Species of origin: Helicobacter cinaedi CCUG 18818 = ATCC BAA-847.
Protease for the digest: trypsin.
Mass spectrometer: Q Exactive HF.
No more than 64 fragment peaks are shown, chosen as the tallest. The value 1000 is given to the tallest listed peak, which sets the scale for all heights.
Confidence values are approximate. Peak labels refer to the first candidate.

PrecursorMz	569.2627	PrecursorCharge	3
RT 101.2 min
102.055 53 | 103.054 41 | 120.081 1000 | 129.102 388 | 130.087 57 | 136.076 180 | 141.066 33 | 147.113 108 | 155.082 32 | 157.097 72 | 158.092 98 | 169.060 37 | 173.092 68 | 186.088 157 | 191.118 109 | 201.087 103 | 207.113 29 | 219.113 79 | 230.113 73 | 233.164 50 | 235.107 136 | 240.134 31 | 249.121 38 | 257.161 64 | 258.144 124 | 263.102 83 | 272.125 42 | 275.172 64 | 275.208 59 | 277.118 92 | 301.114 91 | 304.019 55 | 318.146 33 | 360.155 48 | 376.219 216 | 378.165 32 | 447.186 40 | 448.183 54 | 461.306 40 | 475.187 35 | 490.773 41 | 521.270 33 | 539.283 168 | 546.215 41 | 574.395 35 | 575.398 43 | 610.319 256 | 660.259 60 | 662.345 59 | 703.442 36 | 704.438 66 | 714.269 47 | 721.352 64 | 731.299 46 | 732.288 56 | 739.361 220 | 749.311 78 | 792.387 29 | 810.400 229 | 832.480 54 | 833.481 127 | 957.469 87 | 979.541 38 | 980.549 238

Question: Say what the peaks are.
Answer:
immonium E 102.055
immonium F 120.081
y1-H2O+ 129.102
y1-NH3+ 130.087
immonium Y 136.076
y1+ 147.113
int TA-H2O 155.082
a2+ 158.092
b2-NH3+ 169.060
int TA 173.092
b2+ 186.088
int AF-CO 191.118
int AE 201.087
int AY-CO 207.113
int AF 219.113
int TQ 230.113
int AY 235.107
int FE-CO 249.121
y2-H2O+ 257.161
y2-NH3+ 258.144
int DF 263.102
int AEA 272.125
y2+ 275.172
int FE 277.118
b3+ 301.114
int FET-H2O 360.155
y3+ 376.219
int FET 378.165
b4+ 448.183
y4-H2O+ 521.270
y4+ 539.283
y5+ 610.319
b6-H2O+ 660.259
y6-H2O+ 721.352
b7-H2O+ 731.299
b7-NH3+ 732.288
y6+ 739.361
b7+ 749.311
y7-H2O+ 792.387
y7+ 810.400
y8+ 957.469

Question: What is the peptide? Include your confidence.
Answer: NADFETAFAEAYTQK
How sure: 99%

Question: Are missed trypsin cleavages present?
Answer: The peptide contains none.

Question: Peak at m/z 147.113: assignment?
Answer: m/z 147.113 is due to y1+, that is, the last residue (K), charge 1+.